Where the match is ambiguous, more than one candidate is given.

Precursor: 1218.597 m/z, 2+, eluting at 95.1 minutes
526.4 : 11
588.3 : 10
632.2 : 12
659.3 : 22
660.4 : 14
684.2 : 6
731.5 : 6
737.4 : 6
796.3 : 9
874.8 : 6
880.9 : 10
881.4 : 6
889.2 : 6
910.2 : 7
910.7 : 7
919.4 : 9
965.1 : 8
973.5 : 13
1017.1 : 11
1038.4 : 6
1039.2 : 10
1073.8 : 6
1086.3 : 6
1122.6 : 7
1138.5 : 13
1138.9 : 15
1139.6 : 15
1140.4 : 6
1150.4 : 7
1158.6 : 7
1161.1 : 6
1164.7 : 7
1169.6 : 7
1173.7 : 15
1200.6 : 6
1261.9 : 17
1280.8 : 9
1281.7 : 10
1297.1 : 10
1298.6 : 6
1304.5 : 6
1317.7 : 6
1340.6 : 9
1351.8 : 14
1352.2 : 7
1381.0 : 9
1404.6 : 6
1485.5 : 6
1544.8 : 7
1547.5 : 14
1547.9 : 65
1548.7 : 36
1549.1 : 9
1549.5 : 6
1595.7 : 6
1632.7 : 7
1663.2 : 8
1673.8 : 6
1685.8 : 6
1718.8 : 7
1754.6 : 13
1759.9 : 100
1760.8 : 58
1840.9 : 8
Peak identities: y5 (526.4); y12 (1280.8); y13 (1351.8); y15 (1547.9); y17 (1759.9); y17 2+ (880.9); y18 2+ (973.5); y19 2+ (1017.1); b8 (889.2); b13 (1298.6); b6-H2O (659.3); b11-NH3 (1139.6); b13-NH3 (1281.7); b15-H2O (1544.8); y10 or b11-H2O (1138.5); y15 M+1 (1548.7); y17 M+1 (1760.8)
Rank 1: ANFASWPDPVAAATYGYQPGKPK
Confidence: 90%
Mods: none
Formula: C114H162N28O32
Bond coverage: 8 of 22
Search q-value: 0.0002
Protein's organism: Prymnesium parvum
Measured neutral mass: 2435.179 Da

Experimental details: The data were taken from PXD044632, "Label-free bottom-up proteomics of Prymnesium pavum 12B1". The sample under study is from Prymnesium parvum. Sample conditions: strain: 12B1; material: lyophilized cell pellet; extract: tryptic peptides (urea/SDS lysate). Proteins were cut into peptides with trypsin. These are CID spectra acquired on Orbitrap Fusion. Fragment masses are of low resolution, good to about 0.5 m/z.